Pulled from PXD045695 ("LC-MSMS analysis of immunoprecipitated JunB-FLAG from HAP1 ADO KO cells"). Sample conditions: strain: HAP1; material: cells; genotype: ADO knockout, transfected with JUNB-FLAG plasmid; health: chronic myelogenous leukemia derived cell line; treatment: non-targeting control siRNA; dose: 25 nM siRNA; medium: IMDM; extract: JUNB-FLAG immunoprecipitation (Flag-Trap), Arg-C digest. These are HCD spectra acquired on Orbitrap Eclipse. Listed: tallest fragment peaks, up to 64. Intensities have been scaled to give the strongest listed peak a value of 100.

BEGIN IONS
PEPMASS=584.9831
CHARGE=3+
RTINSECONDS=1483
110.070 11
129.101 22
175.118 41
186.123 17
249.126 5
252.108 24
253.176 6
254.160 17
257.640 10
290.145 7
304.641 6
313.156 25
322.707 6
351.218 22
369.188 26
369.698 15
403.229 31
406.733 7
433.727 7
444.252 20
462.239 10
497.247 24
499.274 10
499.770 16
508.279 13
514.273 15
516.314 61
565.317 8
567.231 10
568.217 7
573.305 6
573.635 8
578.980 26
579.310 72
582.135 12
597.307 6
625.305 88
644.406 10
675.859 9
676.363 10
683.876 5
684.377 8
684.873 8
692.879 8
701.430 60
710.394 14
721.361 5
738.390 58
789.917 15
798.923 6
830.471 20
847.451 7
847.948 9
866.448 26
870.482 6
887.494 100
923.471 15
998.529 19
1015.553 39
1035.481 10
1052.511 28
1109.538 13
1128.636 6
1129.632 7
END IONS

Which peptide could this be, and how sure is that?
RPDQQLQGEGKIIDR (99%)

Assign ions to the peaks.
175.118 = y1, 186.123 = internal GK, 249.126 = b4 2+, 254.160 = b2, 290.145 = y2, 304.641 = b5-NH3 2+, 313.156 = b5 2+, 322.707 = y5 2+, 351.218 = y6 2+, 369.188 = b3, 369.698 = b6 2+, 403.229 = y3, 406.733 = y7-H2O 2+, 433.727 = b7 2+, 444.252 = y8 2+, 462.239 = b8 2+, 497.247 = b4, 499.274 = y9-H2O 2+, 499.770 = y9-NH3 2+, 508.279 = y9 2+, 516.314 = y4, 578.980 = precursor-H2O 3+, 579.310 = precursor-NH3 3+, 597.307 = a5, 625.305 = b5, 644.406 = y5, 675.859 = b12 2+, 676.363 = b12 2+ isotope, 683.876 = y12-H2O 2+, 684.377 = y12-H2O 2+ isotope, 684.873 = y12-H2O 2+ 2nd isotope, 692.879 = y12 2+, 701.430 = y6, 710.394 = a6, 721.361 = b6-NH3, 738.390 = b6, 789.917 = b14 2+, 798.923 = y14 2+, 830.471 = y7, 866.448 = b7, 887.494 = y8, 923.471 = b8, 998.529 = y9-NH3, 1015.553 = y9, 1035.481 = b9-NH3, 1052.511 = b9, 1109.538 = b10, 1128.636 = y10, 1129.632 = y10 isotope